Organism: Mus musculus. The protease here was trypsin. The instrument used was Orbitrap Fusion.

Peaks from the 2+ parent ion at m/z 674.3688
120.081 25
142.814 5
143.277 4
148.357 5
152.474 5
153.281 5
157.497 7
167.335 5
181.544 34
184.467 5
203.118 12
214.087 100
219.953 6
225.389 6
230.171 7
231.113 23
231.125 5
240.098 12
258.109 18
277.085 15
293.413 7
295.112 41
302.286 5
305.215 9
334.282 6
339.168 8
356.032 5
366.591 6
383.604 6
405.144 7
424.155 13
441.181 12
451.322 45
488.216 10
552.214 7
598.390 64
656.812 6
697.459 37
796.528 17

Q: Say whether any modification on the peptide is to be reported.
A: Yes, this peptide carries oxidation on M2 and a TMTpro tag on K8.

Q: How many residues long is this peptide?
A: Its length is 8 residues.

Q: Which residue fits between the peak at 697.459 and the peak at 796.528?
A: They sit 99.069 apart, and that matches valine (V) (residue mass 99.068).

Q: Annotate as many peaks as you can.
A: 120.081 imm. F | 231.113 b2-CH4SO | 240.098 int. EQ-H2O | 258.109 int. EQ | 277.085 int. M(+15.99)E | 295.112 b2 | 305.215 whole tag | 405.144 int. M(+15.99)EQ | 424.155 b3 | 451.322 y1 | 488.216 b4-CH4SO | 552.214 b4 | 598.390 y2 | 697.459 y3 | 796.528 y4

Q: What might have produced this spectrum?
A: FM(+15.99)EQVVFK(+304.21)
ID confidence: near certain, 99%

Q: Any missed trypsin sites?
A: There are none.

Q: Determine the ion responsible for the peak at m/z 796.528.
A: The peak at m/z 796.528 is assigned to y4, which represents the last 4 residues (VVFK), charge 1+.

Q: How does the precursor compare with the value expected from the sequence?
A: Compared with the calculated m/z (674.3687), the error amounts to +0.1 ppm.